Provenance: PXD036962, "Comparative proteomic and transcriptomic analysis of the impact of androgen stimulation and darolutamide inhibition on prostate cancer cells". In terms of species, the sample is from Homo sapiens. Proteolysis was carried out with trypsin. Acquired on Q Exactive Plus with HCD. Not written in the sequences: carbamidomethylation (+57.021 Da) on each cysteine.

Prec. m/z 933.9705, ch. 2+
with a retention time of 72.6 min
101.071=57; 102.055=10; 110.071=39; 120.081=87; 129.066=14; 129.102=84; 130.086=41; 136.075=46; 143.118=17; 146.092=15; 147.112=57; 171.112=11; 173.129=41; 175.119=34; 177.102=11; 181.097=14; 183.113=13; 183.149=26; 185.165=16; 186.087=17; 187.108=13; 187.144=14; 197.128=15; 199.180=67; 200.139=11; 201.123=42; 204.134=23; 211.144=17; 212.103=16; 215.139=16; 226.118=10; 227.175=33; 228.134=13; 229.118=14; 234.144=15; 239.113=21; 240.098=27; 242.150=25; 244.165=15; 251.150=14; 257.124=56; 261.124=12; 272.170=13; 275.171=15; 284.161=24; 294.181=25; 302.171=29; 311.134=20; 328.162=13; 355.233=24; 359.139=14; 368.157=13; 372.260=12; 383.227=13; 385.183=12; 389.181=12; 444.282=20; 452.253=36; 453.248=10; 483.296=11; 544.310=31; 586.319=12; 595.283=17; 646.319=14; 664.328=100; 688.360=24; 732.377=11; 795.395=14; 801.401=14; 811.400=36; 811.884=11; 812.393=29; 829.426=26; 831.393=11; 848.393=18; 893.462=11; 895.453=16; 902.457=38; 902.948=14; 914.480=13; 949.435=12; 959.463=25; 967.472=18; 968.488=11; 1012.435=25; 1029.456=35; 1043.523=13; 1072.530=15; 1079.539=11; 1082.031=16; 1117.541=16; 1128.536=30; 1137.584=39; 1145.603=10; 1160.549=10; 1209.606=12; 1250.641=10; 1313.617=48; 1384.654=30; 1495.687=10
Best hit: SITVEQHIGNIFM[Oxidation]FSK - fairly confident
Calculated mass: 1865.9346 Da
Error: -4.3 ppm
Matched intensity: 27%
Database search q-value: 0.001
Protein match: Thioredoxin-related transmembrane protein 2 (TMX2, Q9Y320)
Neutral mass: 1865.926 Da
Order not fixed by the main ion series: S1-I2, V4-Q6, G9-N10, I11-F14
Ion assignments: {"120.08": "imm F", "129.10": "y1-H2O+", "101.07": "imm Q", "147.11": "y1+", "201.12": "b2+", "173.13": "a2+", "130.09": "y1-NH3+", "110.07": "imm H", "302.17": "b3+", "959.46": "y8+", "284.16": "b3-H2O+", "234.14": "y2+", "795.40": "b7+", "183.11": "b2-H2O+", "383.23": "b4-H2O+", "1209.61": "y10+", "1079.54": "b10+", "102.06": "imm E", "1145.60": "y10-CH4SO+"}